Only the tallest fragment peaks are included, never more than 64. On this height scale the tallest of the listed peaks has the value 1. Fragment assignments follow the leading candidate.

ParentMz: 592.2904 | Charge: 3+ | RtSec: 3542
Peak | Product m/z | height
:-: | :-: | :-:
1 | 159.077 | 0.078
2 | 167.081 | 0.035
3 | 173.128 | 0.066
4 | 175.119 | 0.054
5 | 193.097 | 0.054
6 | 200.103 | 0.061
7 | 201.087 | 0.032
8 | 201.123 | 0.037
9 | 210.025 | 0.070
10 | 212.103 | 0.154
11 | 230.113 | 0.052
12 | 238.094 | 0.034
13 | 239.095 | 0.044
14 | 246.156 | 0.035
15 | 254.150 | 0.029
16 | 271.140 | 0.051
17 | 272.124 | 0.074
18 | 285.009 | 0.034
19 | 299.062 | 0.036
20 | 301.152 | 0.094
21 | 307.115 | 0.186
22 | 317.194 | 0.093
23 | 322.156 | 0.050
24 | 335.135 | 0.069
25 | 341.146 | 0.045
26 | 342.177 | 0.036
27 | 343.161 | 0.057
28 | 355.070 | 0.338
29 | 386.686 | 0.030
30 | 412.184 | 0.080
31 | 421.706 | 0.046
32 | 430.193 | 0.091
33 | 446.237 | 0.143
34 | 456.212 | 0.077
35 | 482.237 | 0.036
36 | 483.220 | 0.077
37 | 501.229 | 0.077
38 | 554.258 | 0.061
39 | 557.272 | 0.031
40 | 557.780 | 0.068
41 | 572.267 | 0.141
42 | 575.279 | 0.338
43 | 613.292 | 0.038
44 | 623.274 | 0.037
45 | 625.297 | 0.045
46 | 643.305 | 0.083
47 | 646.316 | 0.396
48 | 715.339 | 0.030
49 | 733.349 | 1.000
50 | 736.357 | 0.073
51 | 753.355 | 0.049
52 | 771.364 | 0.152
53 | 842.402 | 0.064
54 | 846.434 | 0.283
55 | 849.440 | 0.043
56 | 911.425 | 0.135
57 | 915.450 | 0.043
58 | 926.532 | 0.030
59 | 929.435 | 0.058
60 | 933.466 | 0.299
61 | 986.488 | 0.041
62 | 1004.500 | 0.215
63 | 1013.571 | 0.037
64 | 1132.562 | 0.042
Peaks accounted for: y(1) at 175.119, y(2) at 246.156, y(3) at 317.194, y(4) at 446.237, y(5) at 575.279, y(6) at 646.316, y(7) at 733.349, y(8) at 846.434, y(9) at 933.466, y(10) at 1004.500, y(11) at 1132.562, b(2) at 159.077, b(3) at 230.113, b(4) at 301.152, b(5) at 430.193, b(6) at 501.229, b(7) at 572.267, b(8) at 643.305, b(9) at 771.364, b(10) at 842.402, b(11) at 929.435, y(5)-18 at 557.272, y(7)-18 at 715.339, y(9)-18 at 915.450, y(10)-18 at 986.488, y(11)-18^2+ at 557.780, b(3)-18 at 212.103, b(5)-18 at 412.184, b(6)-18 at 483.220, b(7)-18 at 554.258, b(8)-18 at 625.297, b(9)-18 at 753.355, b(11)-18 at 911.425, internal SL-28 at 173.128, internal AQ at 200.103, internal AE at 201.087, internal SL at 201.123, internal AAQ at 271.140, internal AAE at 272.124, internal AAAQ at 342.177, internal AAEA at 343.161
Plausible peptides:
* ASAAEAAAQASLSAEEAAR: 99%
Modifications: none; Chemical formula: C71H119N23O30; Monoisotopic mass: 1773.8493 Da; Error: +0.0 ppm; Intensity explained: 77%; Bond coverage: 17 of 18; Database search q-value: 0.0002; Precursor neutral mass: 1773.849 Da

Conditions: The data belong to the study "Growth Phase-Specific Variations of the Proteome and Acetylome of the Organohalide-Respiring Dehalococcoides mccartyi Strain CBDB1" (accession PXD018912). Sample origin: Dehalococcoides mccartyi CBDB1. The sample: strain: CBDB1; material: cells; medium: carbonate-buffered synthetic medium with acetate, hydrogen and 1,2,3-trichlorobenzene. The proteins had been digested by trypsin.